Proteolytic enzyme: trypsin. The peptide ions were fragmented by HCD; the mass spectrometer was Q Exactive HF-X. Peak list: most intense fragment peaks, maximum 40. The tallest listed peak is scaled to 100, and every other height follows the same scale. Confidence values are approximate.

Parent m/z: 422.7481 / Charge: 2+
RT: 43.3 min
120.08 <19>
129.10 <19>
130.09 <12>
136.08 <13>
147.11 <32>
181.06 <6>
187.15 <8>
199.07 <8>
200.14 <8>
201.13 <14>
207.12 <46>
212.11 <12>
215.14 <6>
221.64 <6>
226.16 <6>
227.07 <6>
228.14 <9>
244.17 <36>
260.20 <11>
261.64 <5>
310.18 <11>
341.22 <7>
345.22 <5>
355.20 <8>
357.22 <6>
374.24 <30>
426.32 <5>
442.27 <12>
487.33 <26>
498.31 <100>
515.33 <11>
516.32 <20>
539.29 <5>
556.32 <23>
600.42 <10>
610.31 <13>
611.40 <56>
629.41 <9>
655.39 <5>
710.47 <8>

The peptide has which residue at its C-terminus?
K, lysine.

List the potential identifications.
EDLINIK, probability 0.99

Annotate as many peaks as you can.
244.17: y4++
147.11: y1+
374.24: y3+
487.33: y4+
129.10: y1-H2O+
130.09: y1-NH3+
260.20: y2+
600.42: y5+
341.22: int(LIN)
357.22: y3-NH3+
227.07: b2-H2O+

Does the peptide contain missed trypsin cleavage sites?
No missed sites.

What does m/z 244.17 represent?
m/z 244.17 = y4++; the last 4 residues (INIK), charge 2+.